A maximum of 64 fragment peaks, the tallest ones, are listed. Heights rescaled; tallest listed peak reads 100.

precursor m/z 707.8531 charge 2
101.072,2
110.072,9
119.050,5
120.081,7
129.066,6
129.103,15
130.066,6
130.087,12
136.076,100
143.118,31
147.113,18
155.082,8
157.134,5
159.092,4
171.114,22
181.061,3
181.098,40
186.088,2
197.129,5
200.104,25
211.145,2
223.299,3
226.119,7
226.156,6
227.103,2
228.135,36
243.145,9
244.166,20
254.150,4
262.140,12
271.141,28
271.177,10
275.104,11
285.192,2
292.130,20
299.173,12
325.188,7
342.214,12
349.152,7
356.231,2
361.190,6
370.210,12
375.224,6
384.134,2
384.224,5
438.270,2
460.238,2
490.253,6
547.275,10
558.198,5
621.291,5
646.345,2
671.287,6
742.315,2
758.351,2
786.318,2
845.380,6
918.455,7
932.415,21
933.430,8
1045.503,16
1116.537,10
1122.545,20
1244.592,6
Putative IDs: {"VAGAAISSHMDIDK": "99%"}
Formula: C59H99N17O21S
Mass error: -0.4 ppm
Intensity explained: 47%
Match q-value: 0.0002
Protein: Aldehyde dehydrogenase (SMACR_08869, A0A8S8ZEQ2)
Protein positions: 225-238
Residues whose order the peaks leave open: V1-A2
Peaks accounted for: 147.113 = y1; 262.140 = y2; 375.224 = y3; 490.253 = y4; 621.291 = y5; 758.351 = y6; 845.380 = y7; 932.415 = y8; 1045.503 = y9; 1116.537 = y10; 1244.592 = y12; 171.114 = b2; 228.135 = b3; 299.173 = b4; 370.210 = b5; 129.103 = y1-H2O; 130.087 = y1-NH3; 143.118 = a2; 271.177 = a4; 342.214 = a5; 200.104 = internal AGA; 271.141 = internal AGAA; 384.134 = internal HMD; 110.072 = Imm-H

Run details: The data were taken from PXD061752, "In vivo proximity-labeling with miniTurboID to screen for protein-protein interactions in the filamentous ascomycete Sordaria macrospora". Source species: Sordaria macrospora. Sample details: material: mycelium, biotin affinity-enriched proteins; medium: Biomalt maize medium. Enzyme: trypsin. Source instrument: Q Exactive HF. Fragment m/z values are singly charged equivalents where a charge could be assigned, and as recorded otherwise.